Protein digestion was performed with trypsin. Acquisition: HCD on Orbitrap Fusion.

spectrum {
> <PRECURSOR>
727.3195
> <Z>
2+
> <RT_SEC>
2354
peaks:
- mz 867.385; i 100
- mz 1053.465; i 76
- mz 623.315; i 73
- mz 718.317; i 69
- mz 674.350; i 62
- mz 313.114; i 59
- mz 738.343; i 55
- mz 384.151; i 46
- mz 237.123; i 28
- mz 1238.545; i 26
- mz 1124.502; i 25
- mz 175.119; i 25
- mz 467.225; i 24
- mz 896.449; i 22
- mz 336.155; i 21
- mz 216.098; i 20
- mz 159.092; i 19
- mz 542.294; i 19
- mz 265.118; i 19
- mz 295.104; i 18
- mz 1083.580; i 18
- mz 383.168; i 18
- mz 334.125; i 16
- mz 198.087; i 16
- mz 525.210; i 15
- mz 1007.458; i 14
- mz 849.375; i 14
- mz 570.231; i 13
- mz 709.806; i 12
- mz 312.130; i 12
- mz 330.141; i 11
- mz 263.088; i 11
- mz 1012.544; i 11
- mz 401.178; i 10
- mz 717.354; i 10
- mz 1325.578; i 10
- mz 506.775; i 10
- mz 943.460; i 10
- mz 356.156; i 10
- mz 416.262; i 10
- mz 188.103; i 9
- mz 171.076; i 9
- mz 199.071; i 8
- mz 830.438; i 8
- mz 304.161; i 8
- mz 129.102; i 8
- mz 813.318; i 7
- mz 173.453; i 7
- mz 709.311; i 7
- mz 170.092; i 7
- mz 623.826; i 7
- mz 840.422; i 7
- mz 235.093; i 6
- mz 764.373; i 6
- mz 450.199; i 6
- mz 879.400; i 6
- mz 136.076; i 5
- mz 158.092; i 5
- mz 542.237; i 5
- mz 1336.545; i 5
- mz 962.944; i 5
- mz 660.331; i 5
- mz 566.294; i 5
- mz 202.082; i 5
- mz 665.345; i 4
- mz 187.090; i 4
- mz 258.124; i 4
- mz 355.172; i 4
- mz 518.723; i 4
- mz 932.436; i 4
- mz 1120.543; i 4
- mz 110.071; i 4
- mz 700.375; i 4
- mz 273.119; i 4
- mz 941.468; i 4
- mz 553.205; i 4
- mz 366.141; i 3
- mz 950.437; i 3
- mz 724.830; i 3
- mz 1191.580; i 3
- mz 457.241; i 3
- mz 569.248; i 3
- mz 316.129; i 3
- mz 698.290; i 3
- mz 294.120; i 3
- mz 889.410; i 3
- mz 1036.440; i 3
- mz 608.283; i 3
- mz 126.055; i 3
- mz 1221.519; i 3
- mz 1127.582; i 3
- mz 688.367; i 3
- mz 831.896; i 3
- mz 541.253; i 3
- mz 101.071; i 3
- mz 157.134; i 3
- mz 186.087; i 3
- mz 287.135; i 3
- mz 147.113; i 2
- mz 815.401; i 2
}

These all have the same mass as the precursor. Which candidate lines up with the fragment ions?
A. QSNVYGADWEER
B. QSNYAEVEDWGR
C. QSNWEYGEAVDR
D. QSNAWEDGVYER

Answer: D

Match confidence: high
Assignments: 101.071 a(1), 136.076 imm(Y), 158.092 y(1)-NH3, 159.092 imm(W), 175.119 y(1), 186.087 int(NA), 188.103 a(2), 198.087 b(2)-H2O, 199.071 b(2)-NH3, 202.082 int(SN), 216.098 b(2), 258.124 int(AW), 273.119 int(SNA), 287.135 y(2)-NH3, 304.161 y(2), 312.130 b(3)-H2O, 313.114 b(3)-NH3, 316.129 int(WE), 330.141 b(3), 383.168 b(4)-H2O, 384.151 b(4)-NH3, 401.178 b(4), 450.199 y(3)-NH3, 467.225 y(3), 518.723 y(8)-NH3(2+), 566.294 y(4), 569.248 b(5)-H2O, 570.231 b(5)-NH3, 623.315 y(5), 698.290 b(6)-H2O, 718.317 precursor-H2O(2+), 738.343 y(6), 813.318 b(7)-H2O, 849.375 y(7)-H2O, 867.385 y(7), 1036.440 y(8)-NH3, 1053.465 y(8), 1124.502 y(9), 1221.519 y(10)-NH3, 1238.545 y(10), 1325.578 y(11)